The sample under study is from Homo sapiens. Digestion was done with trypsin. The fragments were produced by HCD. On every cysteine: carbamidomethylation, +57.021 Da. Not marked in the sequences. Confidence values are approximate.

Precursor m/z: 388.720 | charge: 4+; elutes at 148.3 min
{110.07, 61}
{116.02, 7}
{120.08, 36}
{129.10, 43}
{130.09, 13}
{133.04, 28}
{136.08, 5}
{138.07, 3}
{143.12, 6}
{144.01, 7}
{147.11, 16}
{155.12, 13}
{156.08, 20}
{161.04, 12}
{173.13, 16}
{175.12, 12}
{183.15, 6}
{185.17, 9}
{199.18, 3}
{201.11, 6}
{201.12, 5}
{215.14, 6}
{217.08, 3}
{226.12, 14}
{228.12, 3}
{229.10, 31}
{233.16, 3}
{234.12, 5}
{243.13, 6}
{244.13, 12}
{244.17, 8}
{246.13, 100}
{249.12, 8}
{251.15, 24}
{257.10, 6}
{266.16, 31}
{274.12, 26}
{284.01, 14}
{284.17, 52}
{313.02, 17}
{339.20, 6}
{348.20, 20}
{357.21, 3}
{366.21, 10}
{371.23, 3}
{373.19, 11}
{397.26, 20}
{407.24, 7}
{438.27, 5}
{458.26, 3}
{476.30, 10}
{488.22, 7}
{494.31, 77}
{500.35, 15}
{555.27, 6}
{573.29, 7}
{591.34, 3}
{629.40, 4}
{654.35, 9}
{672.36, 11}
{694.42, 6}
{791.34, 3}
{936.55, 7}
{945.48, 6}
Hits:
1) CLVDKLESLPLHK (confident, 99%)
PTMs: only the fixed ones
Formula: C69H118N18O20S
Monoisotopic mass: 1550.8490 Da
Matched intensity: 65%
Bond coverage: 10 of 12
Protein: Lysine-specific demethylase 2A (KDM2A, Q9Y2K7)
Location: 463-475
Organism: Homo sapiens
Neutral mass: 1550.851 Da
Fragment annotation: y1 = 147.11; y2 = 284.17; y3 = 397.26; y4 = 494.31; y6 = 694.42; y8 = 936.55; b2 = 274.12; b3 = 373.19; b4 = 488.22; b8 = 945.48; y1-H2O = 129.10; y1-NH3 = 130.09; y2-H2O = 266.16; y4-H2O = 476.30; y6-NH3^2+ = 339.20; a1 = 133.04; a2 = 246.13; internal SL-CO = 173.13; internal SL = 201.12; internal LE-CO = 215.14; internal ES = 217.08; internal LE = 243.13; internal DK = 244.13; internal LH = 251.15; internal PLH = 348.20; internal DKL = 357.21; internal KLE = 371.23; internal KLES = 458.26; imm H = 110.07